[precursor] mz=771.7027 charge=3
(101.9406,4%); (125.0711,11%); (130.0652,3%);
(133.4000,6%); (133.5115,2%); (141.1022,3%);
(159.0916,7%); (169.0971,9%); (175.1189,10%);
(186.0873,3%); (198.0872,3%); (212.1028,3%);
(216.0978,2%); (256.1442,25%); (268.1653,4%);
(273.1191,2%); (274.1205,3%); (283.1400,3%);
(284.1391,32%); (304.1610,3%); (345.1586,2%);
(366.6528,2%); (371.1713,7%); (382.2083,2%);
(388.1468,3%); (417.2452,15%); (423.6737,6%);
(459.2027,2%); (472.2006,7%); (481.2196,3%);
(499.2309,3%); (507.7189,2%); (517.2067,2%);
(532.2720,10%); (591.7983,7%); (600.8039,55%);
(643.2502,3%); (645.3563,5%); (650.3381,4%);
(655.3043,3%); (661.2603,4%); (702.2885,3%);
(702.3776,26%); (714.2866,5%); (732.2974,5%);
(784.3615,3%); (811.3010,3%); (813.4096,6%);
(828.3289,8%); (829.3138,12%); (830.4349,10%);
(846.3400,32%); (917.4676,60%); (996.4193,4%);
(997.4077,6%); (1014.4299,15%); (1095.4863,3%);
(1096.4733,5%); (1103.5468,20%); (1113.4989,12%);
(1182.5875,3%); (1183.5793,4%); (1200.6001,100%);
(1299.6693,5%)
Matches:
1) GSAGDC[+57.0215]LANPAVPWSQGIDIER (0.99)
Mods: carbamidomethylation on C6 | Precursor mass error: +0.3 ppm
Explained peaks: 141.1022 = PA-CO internal, 159.0916 = Imm-W, 169.0971 = PA internal, 175.1189 = y1, 186.0873 = AN internal, 198.0872 = b3-H2O, 212.1028 = NP internal, 216.0978 = b3, 256.1442 = PW-CO internal, 268.1653 = PAV internal, 273.1191 = b4, 274.1205 = C[+57.0215]L internal, 283.1400 = ANP internal, 284.1391 = PW internal, 304.1610 = y2, 345.1586 = C[+57.0215]LA internal, 371.1713 = PWS internal, 382.2083 = NPAV internal, 388.1468 = b5, 417.2452 = y3, 459.2027 = C[+57.0215]LAN internal, 499.2309 = PWSQ internal, 532.2720 = y4, 591.7983 = y10-H2O++, 600.8039 = y10++, 643.2502 = b7-H2O, 645.3563 = y5, 650.3381 = y11++, 661.2603 = b7, 702.3776 = y6, 714.2866 = b8-H2O, 732.2974 = b8, 813.4096 = y7-NH3, 828.3289 = b9-H2O, 829.3138 = b9-NH3, 830.4349 = y7, 846.3400 = b9, 917.4676 = y8, 996.4193 = b11-H2O, 997.4077 = b11-NH3, 1014.4299 = b11, 1095.4863 = b12-H2O, 1096.4733 = b12-NH3, 1103.5468 = y9, 1113.4989 = b12, 1182.5875 = y10-H2O, 1183.5793 = y10-NH3, 1200.6001 = y10, 1299.6693 = y11

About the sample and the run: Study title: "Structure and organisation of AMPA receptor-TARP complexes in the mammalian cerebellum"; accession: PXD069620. The biological source of the sample is Sus scrofa domesticus. Synaptosomes were solubilised in digitonin or LMNG, with optional anti-GluA2 pre-depletion, then GluA4 complexes were purified by nanobody. Eluates were reduced, alkylated and trypsin-digested, then desalted on stage tips. Nano-LC C18 Q Exactive Plus DDA top15; MaxQuant LFQ/iBAQ. Sample details: material: cerebellar synaptosome AMPA receptor complexes; treatment: GluA4 nanobody (Nb74) pull-down. Digestion: trypsin. Precursors were fragmented using HCD; instrument: Q Exactive Plus.